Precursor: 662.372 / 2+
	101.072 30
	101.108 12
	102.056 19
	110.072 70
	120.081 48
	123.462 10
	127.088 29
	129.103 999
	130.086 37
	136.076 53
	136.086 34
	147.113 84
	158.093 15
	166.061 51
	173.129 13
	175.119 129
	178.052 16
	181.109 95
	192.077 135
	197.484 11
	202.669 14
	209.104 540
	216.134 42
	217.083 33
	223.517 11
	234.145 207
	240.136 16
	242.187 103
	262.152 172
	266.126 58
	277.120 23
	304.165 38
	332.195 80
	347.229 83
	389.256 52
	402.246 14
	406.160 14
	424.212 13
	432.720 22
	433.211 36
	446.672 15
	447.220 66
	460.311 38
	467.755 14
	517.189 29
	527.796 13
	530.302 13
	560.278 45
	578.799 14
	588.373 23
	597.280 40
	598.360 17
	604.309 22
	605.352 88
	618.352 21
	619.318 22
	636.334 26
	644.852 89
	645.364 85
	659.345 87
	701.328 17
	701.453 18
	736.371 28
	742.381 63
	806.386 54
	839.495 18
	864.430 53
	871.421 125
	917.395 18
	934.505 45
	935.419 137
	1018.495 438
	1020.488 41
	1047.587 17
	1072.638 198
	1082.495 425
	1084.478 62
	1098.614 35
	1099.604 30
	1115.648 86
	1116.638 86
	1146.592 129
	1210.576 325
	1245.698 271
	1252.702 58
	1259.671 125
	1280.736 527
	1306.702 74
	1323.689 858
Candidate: AHGGEK(carb)IQIISK
Conf.: 0.90
Mods: carbamylation on K6; Elemental formula: C57H98N18O18; Calculated mass: 1322.7306 Da; Share of listed intensity explained: 31%; Backbone bonds with an ion: 9 of 11; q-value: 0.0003; Measured neutral mass: 1322.729 Da
Assignments:
imm. Q: 101.072
imm. K: 101.108
imm. E: 102.056
imm. H: 110.072
y1-18: 129.103
y1-17: 130.086
y1: 147.113
a2: 181.109
b2: 209.104
y2-18: 216.134
y2: 234.145
b3: 266.126
y3: 347.229
b8^2+: 432.720
y4: 460.311
y5: 588.373
y6: 701.453
b7: 736.371
b8: 864.430
y10-17: 1098.614
y10: 1115.648
y11: 1252.702

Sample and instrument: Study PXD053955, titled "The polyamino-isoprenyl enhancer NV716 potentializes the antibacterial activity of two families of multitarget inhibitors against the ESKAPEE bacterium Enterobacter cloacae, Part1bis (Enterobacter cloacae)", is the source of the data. The sample originates from Enterobacter cloacae. Experimental condition: strain: ATCC 23355; material: cell lysate; extract: streptavidin enrichment of click-labelled proteins. The protein sample was treated with trypsin for digestion. The instrument was Q Exactive Plus. Processing: isotope clusters collapsed and converted to charge 1; other peaks left as measured.